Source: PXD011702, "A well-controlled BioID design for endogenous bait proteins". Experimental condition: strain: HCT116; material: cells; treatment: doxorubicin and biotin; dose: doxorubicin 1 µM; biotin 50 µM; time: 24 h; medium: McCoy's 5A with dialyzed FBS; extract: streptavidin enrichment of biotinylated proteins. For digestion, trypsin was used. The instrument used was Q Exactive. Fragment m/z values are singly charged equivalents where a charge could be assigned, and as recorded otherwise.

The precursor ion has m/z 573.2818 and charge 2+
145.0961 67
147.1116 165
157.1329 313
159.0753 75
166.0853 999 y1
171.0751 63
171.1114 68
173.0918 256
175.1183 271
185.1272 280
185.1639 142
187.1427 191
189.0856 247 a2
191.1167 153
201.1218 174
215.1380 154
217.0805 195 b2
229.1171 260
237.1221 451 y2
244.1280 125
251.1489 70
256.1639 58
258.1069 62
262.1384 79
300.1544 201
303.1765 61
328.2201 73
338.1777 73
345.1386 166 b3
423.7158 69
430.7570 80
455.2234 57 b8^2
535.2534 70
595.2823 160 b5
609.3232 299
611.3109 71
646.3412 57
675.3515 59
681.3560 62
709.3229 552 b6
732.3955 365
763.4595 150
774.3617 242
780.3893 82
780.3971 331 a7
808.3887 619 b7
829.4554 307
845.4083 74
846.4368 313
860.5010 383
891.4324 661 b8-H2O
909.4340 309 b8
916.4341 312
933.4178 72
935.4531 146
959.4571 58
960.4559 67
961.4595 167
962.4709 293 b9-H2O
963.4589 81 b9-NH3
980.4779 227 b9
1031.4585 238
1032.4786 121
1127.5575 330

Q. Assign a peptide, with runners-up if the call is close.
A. SEQLHNVTAF, 99%

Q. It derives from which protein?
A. Deubiquitinating protein VCPIP1 (VCPIP1, Q96JH7), residues 1016 to 1025.

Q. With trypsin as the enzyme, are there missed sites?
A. It has none.

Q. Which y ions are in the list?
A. y1 and y2.